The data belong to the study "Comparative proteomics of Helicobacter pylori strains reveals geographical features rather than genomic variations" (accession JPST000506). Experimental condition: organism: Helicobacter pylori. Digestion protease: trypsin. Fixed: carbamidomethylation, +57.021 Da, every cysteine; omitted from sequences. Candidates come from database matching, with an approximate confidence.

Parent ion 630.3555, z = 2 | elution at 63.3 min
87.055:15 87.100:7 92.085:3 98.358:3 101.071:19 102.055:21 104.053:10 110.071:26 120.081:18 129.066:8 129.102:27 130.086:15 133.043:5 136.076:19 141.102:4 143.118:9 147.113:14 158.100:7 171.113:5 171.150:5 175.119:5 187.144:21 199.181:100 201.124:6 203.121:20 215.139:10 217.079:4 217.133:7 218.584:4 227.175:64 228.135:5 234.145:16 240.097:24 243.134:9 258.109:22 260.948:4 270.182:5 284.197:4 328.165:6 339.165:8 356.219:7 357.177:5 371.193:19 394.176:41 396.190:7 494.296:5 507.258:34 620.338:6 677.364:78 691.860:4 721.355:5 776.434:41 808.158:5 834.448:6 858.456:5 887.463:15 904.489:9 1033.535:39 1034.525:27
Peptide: ILEQVGLLCSK (99%)
Mods: only the fixed ones | Monoisotopic mass: 1258.6955 Da | Intensity explained: 74% | Bond coverage: 9 of 10
Fragment annotation: 147.113 [y1], 234.145 [y2], 394.176 [y3], 507.258 [y4], 620.338 [y5], 677.364 [y6], 776.434 [y7], 904.489 [y8], 1033.535 [y9], 227.175 [b2], 356.219 [b3], 129.102 [y1-H2O], 130.086 [y1-NH3], 887.463 [y8-NH3], 199.181 [a2], 143.118 [int(GL-CO)], 171.113 [int(GL)], 215.139 [int(LE-CO)], 228.135 [int(QV)], 240.097 [int(EQ-H2O)], 243.134 [int(LE)], 258.109 [int(EQ)], 270.182 [int(VGL)], 284.197 [int(GLL)], 339.165 [int(EQV-H2O)], 357.177 [int(EQV)], 371.193 [int(LEQ)], 101.071 [imm(Q)], 102.055 [imm(E)], 133.043 [imm(C(cam))], 1034.525 [y9 isotope]